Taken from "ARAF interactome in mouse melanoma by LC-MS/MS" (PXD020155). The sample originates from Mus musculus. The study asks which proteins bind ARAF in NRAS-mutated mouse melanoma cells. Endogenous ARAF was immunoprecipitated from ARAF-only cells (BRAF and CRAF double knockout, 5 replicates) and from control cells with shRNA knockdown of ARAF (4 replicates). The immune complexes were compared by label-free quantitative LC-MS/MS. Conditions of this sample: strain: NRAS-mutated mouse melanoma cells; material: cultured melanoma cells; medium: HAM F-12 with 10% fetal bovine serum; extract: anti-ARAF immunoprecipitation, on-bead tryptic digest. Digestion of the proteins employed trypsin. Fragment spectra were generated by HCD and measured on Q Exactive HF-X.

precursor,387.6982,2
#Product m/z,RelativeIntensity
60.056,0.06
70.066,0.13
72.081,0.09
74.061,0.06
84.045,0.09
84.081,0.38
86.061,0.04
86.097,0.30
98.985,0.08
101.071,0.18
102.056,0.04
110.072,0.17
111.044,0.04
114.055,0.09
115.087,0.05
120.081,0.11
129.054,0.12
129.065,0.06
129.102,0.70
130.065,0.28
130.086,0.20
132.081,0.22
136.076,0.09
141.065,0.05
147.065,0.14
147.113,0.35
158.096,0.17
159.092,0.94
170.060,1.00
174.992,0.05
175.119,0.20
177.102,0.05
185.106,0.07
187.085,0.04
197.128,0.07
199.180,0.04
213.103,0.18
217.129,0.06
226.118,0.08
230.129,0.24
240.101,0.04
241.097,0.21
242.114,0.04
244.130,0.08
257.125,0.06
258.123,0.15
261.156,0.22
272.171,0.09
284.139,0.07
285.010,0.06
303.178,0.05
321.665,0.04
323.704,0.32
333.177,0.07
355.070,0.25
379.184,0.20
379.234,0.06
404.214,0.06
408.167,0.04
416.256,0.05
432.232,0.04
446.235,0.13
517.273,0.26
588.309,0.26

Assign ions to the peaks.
{"Imm-Q-17": 84.045, "Imm-K-17": 84.081, "Imm-Q": 101.071, "y1-18": 129.102, "y1-17": 130.086, "y1": 147.113, "Imm-W": 159.092, "a2": 230.129, "y2-17": 244.130, "internal AGQ": 257.125, "b2": 258.123, "y2": 261.156, "prec-17^2": 379.184, "y4": 446.235, "y5": 517.273, "y6": 588.309}

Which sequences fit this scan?
1. WAAGQNK - 99%

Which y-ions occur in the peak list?
y1, y2, y4, y5 and y6.